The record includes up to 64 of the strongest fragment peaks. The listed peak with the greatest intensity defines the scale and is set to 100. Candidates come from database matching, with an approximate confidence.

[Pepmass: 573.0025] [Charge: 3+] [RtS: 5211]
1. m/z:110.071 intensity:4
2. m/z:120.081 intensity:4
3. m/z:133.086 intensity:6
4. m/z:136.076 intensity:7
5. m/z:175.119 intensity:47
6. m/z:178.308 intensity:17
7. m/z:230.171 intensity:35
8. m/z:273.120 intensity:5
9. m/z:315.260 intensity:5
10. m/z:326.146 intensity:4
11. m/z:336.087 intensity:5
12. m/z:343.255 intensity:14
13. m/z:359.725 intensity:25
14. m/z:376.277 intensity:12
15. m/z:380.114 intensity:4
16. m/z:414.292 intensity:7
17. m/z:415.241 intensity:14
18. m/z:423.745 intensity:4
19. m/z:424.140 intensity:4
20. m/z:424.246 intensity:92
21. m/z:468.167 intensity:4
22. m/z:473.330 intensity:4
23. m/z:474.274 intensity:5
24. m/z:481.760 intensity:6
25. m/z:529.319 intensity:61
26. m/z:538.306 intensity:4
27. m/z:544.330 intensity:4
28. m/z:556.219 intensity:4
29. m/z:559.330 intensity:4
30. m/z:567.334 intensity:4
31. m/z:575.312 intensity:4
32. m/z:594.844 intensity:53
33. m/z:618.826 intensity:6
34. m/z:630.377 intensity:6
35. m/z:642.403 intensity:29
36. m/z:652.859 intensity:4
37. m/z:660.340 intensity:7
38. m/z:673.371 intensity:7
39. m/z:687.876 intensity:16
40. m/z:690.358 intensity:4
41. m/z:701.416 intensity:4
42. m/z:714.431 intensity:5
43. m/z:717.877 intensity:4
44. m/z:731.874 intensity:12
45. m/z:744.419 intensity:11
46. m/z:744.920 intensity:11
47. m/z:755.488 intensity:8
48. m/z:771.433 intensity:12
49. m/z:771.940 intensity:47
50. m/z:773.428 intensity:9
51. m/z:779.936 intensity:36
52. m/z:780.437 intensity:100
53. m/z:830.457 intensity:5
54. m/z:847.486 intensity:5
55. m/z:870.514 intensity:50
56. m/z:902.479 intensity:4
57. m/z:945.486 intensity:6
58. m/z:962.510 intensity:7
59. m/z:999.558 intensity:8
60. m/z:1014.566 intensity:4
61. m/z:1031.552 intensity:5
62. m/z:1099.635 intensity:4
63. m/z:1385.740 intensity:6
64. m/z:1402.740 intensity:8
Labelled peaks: 175.119 [y1 +R], 359.725 [y4 2+ +AK(tmt)D], 847.486 [y5 +E], 424.246 [y5 2+], 962.510 [y6 +D], 481.760 [y6 2+], 538.306 [y7 2+ +L], 594.844 [y8 2+ +L], 687.876 [y10 2+ +AD], 343.255 [b1 +(tmt)-L], 414.292 [b2 +A], 529.319 [b3 +D], 642.403 [b4 +L], 755.488 [b5 +L], 870.514 [b6 +D], 999.558 [b7 +E], 714.431 [b9 2+ +AK(tmt)], 771.940 [b10 2+ +D], 273.120 [y2-NH3], 630.377 [y3-NH3], 701.416 [y4-NH3], 830.457 [y5-NH3], 415.241 [y5-H2O 2+], 945.486 [y6-NH3], 315.260 [a1], 544.330 [internal AK(tmt)D], 673.371 [internal DEAK(tmt)], 230.171 [intact tag]
Proposed sequence: (tmt)-LADLLDEAK(tmt)DR - 0.99
Theoretical neutral mass: 1715.9823 Da
Bond coverage: 9 of 10
Observed mass: 1715.986 Da
Order taken from the database: A8-K9

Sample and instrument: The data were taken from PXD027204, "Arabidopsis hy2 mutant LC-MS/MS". Sampled organism(s): Arabidopsis thaliana. Conditions of this sample: strain: Col-4; material: seedlings; genotype: wild type; medium: half-strength Murashige and Skoog, 1% sucrose, agar; fraction: 5. The proteins had been digested by trypsin. The mass spectrometer used was Orbitrap Fusion Lumos, with HCD as the fragmentation method.